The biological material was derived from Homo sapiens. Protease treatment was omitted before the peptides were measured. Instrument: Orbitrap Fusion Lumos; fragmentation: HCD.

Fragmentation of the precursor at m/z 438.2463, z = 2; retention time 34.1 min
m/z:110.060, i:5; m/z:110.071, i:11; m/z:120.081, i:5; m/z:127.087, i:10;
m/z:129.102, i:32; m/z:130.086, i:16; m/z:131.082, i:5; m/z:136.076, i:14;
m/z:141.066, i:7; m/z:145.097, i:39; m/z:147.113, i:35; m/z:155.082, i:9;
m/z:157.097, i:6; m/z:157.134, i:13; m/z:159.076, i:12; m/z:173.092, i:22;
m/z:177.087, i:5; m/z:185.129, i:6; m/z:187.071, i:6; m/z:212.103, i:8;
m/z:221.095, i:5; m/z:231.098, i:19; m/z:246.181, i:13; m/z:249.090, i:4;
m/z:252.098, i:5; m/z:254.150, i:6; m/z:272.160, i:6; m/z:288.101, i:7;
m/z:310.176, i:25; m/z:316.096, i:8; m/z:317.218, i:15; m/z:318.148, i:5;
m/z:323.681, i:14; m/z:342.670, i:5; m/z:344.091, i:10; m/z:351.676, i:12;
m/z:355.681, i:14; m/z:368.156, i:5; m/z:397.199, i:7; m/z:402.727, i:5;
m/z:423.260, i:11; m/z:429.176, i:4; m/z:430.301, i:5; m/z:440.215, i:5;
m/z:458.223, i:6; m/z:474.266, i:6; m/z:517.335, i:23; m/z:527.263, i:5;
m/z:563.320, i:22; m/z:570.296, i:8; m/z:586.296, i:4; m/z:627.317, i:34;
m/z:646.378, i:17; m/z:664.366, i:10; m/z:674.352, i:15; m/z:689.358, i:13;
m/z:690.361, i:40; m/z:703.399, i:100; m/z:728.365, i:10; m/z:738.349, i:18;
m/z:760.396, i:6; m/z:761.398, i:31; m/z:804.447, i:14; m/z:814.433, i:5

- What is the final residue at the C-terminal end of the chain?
  Lysine (K)

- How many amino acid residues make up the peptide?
  9 residues.

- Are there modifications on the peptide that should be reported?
  Negative.

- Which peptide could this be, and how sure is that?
  ATGESIAVK (0.99)

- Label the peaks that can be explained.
    703.399 y7
  145.097 a2
  147.113 y1
  129.102 y1-H2O
  517.335 y5
  173.092 b2
  646.378 y6
  130.086 y1-NH3
  317.218 y3
  804.447 y8
  246.181 y2
  155.082 b2-H2O
  212.103 b3-H2O
  272.160 internal-SIA
  254.150 internal-SIA-H2O
  402.727 y8++
  430.301 y4

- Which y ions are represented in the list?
  y1, y2, y3, y4, y5, y6, y7 and y8.

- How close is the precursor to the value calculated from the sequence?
  The mass error is +2.3 ppm, as the calculated m/z is 438.2453.

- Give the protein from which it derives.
  Protein artemis (DCLRE1C, Q96SD1), residues 675 to 683.

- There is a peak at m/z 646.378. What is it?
  m/z 646.378 is assigned as y6, that is, the last 6 residues (ESIAVK), charge 1+.